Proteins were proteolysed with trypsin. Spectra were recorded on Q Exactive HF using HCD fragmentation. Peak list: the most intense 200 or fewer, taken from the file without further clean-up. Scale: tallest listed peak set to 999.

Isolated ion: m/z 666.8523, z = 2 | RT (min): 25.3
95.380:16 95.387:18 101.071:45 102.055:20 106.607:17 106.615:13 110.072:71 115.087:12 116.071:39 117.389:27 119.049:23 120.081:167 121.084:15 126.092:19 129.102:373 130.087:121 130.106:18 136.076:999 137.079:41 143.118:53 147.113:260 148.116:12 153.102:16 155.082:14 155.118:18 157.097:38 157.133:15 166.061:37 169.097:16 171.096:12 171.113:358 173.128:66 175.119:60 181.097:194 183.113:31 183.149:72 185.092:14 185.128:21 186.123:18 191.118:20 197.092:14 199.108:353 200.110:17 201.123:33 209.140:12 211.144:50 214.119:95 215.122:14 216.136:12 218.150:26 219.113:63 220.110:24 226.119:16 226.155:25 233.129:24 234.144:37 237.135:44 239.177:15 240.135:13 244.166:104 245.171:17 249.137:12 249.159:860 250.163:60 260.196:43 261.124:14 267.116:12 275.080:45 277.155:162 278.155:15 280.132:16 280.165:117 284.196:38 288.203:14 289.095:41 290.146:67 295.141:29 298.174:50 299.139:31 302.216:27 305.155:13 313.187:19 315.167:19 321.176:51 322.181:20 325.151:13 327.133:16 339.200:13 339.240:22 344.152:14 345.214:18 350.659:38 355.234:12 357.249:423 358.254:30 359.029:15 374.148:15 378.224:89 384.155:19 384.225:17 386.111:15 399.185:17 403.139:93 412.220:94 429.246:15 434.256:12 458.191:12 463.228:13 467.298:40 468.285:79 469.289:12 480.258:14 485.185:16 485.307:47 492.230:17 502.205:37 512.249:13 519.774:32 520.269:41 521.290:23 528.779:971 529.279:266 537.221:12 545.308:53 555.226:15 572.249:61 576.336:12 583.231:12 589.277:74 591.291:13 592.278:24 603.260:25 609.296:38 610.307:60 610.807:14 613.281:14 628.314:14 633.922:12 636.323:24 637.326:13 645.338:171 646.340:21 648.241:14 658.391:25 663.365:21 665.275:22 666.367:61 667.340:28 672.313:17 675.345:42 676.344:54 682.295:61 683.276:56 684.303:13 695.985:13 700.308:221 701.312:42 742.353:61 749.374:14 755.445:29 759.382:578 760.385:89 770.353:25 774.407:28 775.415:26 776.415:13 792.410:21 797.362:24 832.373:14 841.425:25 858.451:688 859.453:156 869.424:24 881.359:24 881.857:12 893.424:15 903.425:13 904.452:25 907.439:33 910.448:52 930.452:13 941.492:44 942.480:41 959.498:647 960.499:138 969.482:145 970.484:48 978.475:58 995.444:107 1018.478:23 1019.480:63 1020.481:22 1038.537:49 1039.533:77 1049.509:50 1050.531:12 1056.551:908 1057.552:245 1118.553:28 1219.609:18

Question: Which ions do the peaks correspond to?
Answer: {"136.076": "Imm-Y", "528.779": "y9^2+", "1056.551": "y9", "249.159": "a2", "858.451": "y7", "959.498": "y8", "759.382": "y6", "357.249": "y3", "129.102": "y1-18", "171.113": "internal-PT-28", "199.108": "internal-PT", "529.279": "y9^2+ 13C", "147.113": "y1", "1057.552": "y9 13C", "700.308": "internal-PTVNC[+57.0215]Q", "181.097": "internal-PT-18", "645.338": "y5", "277.155": "b2", "859.453": "y7 13C", "960.499": "y8 13C", "130.087": "y1-17", "280.165": "internal-PTV-18", "214.119": "internal-VN", "412.220": "internal-PTVN", "403.139": "internal-NC[+57.0215]Q", "760.385": "y6 13C", "468.285": "y4-17", "1039.533": "y9-17", "183.149": "internal-PL-28", "173.128": "internal-TV-28", "742.353": "y6-17", "572.249": "internal-PTVNC[+57.0215]", "250.163": "a2 13C", "610.307": "y10^2+", "298.174": "internal-PTV", "211.144": "internal-PL", "1038.537": "y9-18", "485.307": "y4", "275.080": "internal-NC[+57.0215]", "101.071": "Imm-Q", "941.492": "y8-18", "260.196": "y2", "701.312": "internal-PTVNC[+57.0215]Q 13C", "289.095": "internal-C[+57.0215]Q", "137.079": "Imm-Y 13C", "520.269": "y9-17^2+", "467.298": "y4-18", "502.205": "internal-VNC[+57.0215]Q", "201.123": "internal-TV", "519.774": "y9-18^2+", "183.113": "internal-TV-18", "358.254": "y3 13C", "841.425": "y7-17", "233.129": "internal-YP-28", "339.240": "y3-18", "646.340": "y5 13C", "315.167": "internal-TVN", "186.123": "internal-VN-28", "1219.609": "y10", "130.106": "y1-18 13C", "200.110": "internal-PT 13C", "226.119": "internal-QP", "374.148": "internal-VNC[+57.0215]", "628.314": "y5-17", "610.807": "y10^2+ 13C", "261.124": "internal-YP", "215.122": "internal-VN 13C", "339.200": "internal-QPL", "148.116": "y1 13C", "469.289": "y4-17 13C"}

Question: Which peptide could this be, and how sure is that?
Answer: IYPTVNC[+57.0215]QPLK
Conf.: very high

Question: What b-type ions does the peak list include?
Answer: b2.